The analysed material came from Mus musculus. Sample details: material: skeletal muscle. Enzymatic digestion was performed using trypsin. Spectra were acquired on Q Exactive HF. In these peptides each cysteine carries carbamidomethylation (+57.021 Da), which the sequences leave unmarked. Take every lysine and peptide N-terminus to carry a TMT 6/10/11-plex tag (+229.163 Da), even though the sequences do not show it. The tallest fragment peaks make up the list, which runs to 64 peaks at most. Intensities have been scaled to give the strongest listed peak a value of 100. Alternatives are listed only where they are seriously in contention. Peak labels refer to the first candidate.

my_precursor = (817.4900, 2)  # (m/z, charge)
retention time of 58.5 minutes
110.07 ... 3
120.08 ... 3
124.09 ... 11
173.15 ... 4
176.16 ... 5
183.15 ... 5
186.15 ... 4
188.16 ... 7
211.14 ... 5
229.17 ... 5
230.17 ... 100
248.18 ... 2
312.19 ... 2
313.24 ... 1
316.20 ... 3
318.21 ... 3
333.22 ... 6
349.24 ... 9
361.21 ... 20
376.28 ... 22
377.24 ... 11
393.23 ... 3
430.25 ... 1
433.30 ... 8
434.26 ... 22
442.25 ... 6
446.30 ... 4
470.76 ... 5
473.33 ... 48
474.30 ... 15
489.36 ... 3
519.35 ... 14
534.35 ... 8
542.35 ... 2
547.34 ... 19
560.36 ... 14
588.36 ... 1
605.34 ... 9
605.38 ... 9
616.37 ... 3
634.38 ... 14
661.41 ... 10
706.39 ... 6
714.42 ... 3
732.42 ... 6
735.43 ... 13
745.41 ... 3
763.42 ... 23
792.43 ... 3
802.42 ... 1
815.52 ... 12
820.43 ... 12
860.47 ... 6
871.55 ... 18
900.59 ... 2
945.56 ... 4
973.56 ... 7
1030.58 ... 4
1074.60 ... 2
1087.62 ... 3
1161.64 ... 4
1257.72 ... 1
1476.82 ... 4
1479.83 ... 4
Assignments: F immonium at 120.08; internal PL-28 at 183.15; internal PL at 211.14; whole tag at 230.17; internal PLT at 312.19; a1 at 349.24; y1 at 376.28; b1 at 377.24; b2 at 434.26; y2 at 473.33; a3 at 519.35; y3-18 at 542.35; b3 at 547.34; y3 at 560.36; b4-18 at 616.37; b4 at 634.38; y4 at 661.41; a5 at 735.43; b5-18 at 745.41; b5 at 763.42; b6 at 860.47; y6 at 871.55; a7 at 945.56; b7 at 973.56; b8 at 1074.60; y8 at 1087.62; b9 at 1161.64; y10 at 1257.72
Sequences that fit:
- FGISEPLTSPK - 90%
Calculated monoisotopic mass: 1632.9493 Da
Precursor mass error: +9.9 ppm
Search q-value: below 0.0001
Source protein: Titin (Ttn, A2ASS6)
Residues: 20861-20871
Neutral mass: 1632.965 Da
Likely also present: MIMTNPIATGK, 2+, precursor 817.98. Ions: y2 at 433.30; b2 at 474.30; y3 at 534.35; b3 at 605.34; y4 at 605.38; b4 at 706.39; y6 at 815.52; b5 at 820.43